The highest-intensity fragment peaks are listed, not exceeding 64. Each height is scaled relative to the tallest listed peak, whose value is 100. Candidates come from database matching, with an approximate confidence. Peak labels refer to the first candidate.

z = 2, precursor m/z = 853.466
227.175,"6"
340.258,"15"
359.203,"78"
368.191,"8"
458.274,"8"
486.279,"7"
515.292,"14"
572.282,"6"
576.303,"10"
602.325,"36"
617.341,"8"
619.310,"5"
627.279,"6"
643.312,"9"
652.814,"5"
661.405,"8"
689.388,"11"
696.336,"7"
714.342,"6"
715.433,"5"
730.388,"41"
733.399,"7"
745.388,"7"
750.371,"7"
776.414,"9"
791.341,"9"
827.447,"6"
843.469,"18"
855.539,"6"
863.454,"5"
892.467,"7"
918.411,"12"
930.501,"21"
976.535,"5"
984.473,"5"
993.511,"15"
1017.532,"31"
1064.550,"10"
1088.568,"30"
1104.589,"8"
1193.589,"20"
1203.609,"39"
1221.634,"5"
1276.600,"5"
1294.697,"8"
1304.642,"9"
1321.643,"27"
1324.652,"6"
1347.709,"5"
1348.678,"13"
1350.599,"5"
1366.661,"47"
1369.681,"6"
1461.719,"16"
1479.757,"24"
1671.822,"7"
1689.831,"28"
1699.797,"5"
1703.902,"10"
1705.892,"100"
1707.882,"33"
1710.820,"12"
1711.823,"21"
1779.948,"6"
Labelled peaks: 359.203 -> y3; 1366.661 -> y13; 730.388 -> y7; 1203.609 -> y12; 602.325 -> y6; 1479.757 -> y14; 843.469 -> y8; 1461.719 -> y14-18; 340.258 -> b3; 515.292 -> y5; 1104.589 -> b10; 661.405 -> b6; 458.274 -> y4; 227.175 -> b2; 976.535 -> b9; 1347.709 -> b13; 863.454 -> b8
Putative peptide: LLIYSASN(+0.98)LQSGVPSR
How sure: 80%
Other contenders: LLIYSAN(+0.98)SLQSGVPSR - 5%
Measured neutral mass: 1704.917 Da

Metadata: Organism of origin: Homo sapiens. Peptides were produced with trypsin as the protease. Spectrometer: maXis.